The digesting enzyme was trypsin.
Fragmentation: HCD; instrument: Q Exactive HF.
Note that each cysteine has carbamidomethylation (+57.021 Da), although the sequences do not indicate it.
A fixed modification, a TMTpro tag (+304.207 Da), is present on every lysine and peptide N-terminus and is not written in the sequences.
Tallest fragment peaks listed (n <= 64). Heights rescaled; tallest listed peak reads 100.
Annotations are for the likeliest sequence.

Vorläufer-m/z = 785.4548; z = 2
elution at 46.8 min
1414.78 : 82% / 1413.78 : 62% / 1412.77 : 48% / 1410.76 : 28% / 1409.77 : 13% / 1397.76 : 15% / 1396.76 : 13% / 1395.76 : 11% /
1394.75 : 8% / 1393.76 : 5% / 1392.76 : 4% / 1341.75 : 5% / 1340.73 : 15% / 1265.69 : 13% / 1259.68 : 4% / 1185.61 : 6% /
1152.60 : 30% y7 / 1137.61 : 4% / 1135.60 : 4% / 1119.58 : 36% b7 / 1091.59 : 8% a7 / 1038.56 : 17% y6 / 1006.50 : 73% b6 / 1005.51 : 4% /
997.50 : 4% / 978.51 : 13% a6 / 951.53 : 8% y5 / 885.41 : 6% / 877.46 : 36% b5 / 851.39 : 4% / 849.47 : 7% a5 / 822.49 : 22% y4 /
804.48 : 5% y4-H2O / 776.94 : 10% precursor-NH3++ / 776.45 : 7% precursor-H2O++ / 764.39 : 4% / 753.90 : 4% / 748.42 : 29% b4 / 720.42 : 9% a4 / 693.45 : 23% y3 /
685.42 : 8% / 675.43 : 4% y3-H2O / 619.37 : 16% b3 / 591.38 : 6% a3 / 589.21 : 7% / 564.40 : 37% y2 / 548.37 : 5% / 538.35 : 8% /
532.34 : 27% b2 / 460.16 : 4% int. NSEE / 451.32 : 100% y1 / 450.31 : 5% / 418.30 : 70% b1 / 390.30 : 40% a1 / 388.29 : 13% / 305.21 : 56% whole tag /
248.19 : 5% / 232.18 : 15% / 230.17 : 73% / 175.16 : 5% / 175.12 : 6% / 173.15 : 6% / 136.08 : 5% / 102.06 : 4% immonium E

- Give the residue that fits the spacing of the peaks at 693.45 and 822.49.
  Observed 129.04, residue mass 129.04, matched to glutamate (E).

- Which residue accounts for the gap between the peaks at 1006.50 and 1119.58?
  The gap is 113.08, which matches leucine or isoleucine (L/I), residue mass 113.08.

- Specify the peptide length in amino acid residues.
  Its length is 8 residues.

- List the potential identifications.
  INSEEEIK, 0.99

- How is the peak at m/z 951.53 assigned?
  m/z 951.53 is y5: the last 5 residues (EEEIK), charge 1+.

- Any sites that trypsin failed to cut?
  Missed sites: 0.